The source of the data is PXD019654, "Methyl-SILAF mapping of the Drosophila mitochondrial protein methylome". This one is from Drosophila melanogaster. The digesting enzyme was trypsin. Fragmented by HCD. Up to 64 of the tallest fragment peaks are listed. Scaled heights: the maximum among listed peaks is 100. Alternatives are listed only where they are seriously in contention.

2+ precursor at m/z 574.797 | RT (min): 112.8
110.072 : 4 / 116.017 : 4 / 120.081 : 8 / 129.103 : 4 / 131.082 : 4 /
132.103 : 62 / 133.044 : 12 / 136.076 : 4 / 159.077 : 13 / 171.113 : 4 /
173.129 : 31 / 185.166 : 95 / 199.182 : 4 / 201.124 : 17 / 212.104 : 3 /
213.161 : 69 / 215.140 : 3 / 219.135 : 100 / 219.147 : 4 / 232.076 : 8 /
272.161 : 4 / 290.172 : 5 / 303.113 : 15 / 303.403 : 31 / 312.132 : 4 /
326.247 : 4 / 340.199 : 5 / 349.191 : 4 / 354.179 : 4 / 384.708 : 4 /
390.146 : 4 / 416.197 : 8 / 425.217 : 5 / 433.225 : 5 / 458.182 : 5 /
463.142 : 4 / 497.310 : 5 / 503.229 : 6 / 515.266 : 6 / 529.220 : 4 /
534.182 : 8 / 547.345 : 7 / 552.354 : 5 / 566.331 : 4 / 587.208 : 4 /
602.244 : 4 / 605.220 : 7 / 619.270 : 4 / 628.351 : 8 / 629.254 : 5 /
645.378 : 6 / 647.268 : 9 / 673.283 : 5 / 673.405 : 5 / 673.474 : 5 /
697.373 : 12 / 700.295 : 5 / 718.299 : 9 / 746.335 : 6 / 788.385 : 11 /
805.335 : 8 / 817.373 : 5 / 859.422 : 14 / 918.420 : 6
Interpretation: VILGGGMC(+57.02)AASL
Estimated probability: 0.99
Runners-up: none
Share of listed intensity explained: 63% | Cleavages seen: 8 of 11 | Source protein: Cytochrome c oxidase subunit 8, isoform A (COX8, Q9VP19) | Position in protein: 40-51 | Taxon: Drosophila melanogaster | Neutral mass: 1147.579 Da | Cleavage: one end was not made by the enzyme
Interpreted peaks:
mz,ion
219.135,y2
185.166,a2
213.161,b2
132.103,y1
201.124,y2-H2O
303.113,int C(+57.02)AA
859.422,b9
159.077,int AS
133.044,imm(C(cam))
788.385,b8
232.076,int C(+57.02)A
805.335,y9-H2O
628.351,b7
503.229,y5-H2O
918.420,y10-H2O
497.310,b6
290.172,y3
272.161,y3-H2O
390.146,int C(+57.02)AAS
326.247,b3
131.082,int AS-CO
171.113,int LG